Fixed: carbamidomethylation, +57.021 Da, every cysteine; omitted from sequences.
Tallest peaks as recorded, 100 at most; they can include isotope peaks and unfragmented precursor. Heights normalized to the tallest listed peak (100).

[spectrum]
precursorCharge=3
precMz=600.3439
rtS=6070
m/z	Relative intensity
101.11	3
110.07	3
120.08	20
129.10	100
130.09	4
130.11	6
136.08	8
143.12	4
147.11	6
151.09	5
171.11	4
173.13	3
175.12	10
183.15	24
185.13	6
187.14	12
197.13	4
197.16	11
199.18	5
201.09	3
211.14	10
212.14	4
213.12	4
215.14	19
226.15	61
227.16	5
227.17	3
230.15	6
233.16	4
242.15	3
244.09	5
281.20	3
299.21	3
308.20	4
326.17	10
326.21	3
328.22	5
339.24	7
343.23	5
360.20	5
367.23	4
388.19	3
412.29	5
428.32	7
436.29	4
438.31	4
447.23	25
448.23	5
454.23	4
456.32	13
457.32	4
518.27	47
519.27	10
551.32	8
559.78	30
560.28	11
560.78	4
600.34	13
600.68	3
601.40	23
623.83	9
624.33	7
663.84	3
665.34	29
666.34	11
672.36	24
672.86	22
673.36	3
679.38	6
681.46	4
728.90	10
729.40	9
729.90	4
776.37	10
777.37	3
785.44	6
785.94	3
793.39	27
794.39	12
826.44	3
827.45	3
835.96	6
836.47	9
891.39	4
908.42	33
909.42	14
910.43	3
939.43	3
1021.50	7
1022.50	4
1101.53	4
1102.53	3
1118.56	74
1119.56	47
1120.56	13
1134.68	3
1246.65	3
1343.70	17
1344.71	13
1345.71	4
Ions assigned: 175.12 y1, 360.20 y3, 447.23 y4, 518.27 y5, 665.34 y6, 793.39 y7, 908.42 y8, 1021.50 y9, 1118.56 y10, 559.78 y10 2+, 1246.65 y11, 623.83 y11 2+, 1343.70 y12, 672.36 y12 2+, 728.90 y13 2+, 785.44 y14 2+, 835.96 y15 2+, 230.15 b2, 343.23 b3, 456.32 b4, 681.46 b6, 1134.68 b10, 776.37 y7-NH3, 388.19 y7-H2O 2+, 891.39 y8-NH3, 1101.53 y10-NH3, 663.84 y12-NH3 2+, 212.14 b2-H2O, 213.12 b2-NH3, 326.21 b3-NH3, 438.31 b4-H2O, 101.11 a1, 428.32 a4, 600.34 precursor 3+, 183.15 int(LP-CO), 187.14 int(TL-CO), 197.13 int(TL-H2O), 199.18 int(LL-CO), 211.14 int(LP), 215.14 int(TL), 226.15 int(PK), 227.17 int(LL), 244.09 int(DQ), 326.17 int(PID), 328.22 int(TLL), 339.24 int(LPK), 436.29 int(LPKP), 454.23 int(PIDQ), 551.32 int(PKPID), 679.38 int(PKPIDQ), 120.08 imm F, 227.16 int(PK) iso1, 448.23 y4 iso1, 457.32 b4 iso1, 519.27 y5 iso1, 560.28 y10 2+ iso1, 560.78 y10 2+ iso2, 600.68 precursor 3+ iso1, 624.33 y11 2+ iso1, 666.34 y6 iso1, 672.86 y12 2+ iso1, 673.36 y12 2+ iso2, 729.40 y13 2+ iso1, 729.90 y13 2+ iso2, 777.37 y7-NH3 iso1, 785.94 y14 2+ iso1, 794.39 y7 iso1, 836.47 y15 2+ iso1, 909.42 y8 iso1, 910.43 y8 iso2, 1022.50 y9 iso1, 1102.53 y10-NH3 iso1, 1119.56 y10 iso1, 1120.56 y10 iso2, 1344.71 y12 iso1, 1345.71 y12 iso2
Top candidate: KTLLPKPIDQFASANR
Estimated probability: 99%
Modified residues: none; Theoretical neutral mass: 1798.0101 Da; Intensity explained: 80%; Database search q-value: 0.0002; Order not shown by the fragments: A14-N15

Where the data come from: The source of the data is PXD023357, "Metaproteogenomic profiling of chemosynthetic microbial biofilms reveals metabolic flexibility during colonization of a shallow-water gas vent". The sample: organism: microbial mat metagenome (Epsilon- and Gammaproteobacteria); material: filamentous microbial biofilm; setting: shallow-water marine gas vent, about 3 m depth; extract: total protein, Laemmli buffer and urea, in-gel trypsin digest; method: label-free nanoLC-MS/MS, C18, Q Exactive HF, data-dependent acquisition. Peptides were produced with trypsin as the protease.